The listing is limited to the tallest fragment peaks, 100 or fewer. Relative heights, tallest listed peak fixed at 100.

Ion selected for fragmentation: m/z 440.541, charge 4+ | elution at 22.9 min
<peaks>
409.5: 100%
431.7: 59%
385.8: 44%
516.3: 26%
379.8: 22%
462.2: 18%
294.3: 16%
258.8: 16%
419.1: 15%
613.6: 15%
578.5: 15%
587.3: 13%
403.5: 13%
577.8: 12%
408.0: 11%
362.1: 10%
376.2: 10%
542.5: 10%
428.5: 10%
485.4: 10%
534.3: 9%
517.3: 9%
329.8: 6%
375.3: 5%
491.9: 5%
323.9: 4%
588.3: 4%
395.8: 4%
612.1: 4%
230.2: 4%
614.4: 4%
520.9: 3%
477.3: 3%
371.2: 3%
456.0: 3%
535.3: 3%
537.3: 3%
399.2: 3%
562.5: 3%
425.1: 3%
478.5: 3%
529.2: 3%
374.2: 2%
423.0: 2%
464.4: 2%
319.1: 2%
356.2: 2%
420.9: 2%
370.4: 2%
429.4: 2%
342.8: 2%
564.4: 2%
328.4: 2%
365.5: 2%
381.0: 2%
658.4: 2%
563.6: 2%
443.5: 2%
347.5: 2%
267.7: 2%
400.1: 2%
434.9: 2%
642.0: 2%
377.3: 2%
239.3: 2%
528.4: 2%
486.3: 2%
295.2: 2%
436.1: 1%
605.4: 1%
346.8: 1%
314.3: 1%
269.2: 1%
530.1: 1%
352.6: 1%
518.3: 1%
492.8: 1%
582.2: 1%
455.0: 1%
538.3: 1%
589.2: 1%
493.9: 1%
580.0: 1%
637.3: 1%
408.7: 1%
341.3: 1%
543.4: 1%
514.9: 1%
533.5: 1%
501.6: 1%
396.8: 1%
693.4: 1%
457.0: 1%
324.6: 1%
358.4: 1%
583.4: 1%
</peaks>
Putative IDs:
1) VK[+229.1629]K[+229.1629]PATAAGTK[+229.1629] (confidence 99%)
PTMs: a TMT 6/10/11-plex tag on K2, a TMT 6/10/11-plex tag on K3 and a TMT 6/10/11-plex tag on K11 | Monoisotopic mass: 1758.1336 Da | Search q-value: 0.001 | Protein: Histone H1.3 (H1-3, P16402) | Location: 159-169 | Protein's organism: Homo sapiens | Neutral mass: 1758.135 Da
Ion assignments: 362.1 b6(3+) | 376.2 y1 | 377.3 y1 isotope | 385.8 b7(3+) | 408.0 b3(2+) | 409.5 b8(3+) | 428.5 b9(3+) | 462.2 b10(3+) | 477.3 y2 | 491.9 b5(2+) | 516.3 y3-H2O | 517.3 y3-H2O isotope | 534.3 y3 | 535.3 y3 isotope | 542.5 b6(2+) | 577.8 b7(2+) | 587.3 y4-H2O | 588.3 y4-H2O isotope | 613.6 b8(2+)

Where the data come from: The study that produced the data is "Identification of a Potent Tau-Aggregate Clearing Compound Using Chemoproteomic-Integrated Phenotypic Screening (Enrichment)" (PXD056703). Organism of origin: Homo sapiens. Experimental condition: strain: SH-SY5Y; material: cell lysate; extract: streptavidin enrichment of probe-labelled proteins. Digestion: trypsin. Instrument and fragmentation method: Orbitrap Fusion Lumos, CID. Fragments were measured at unit resolution, so match them within 0.5 m/z.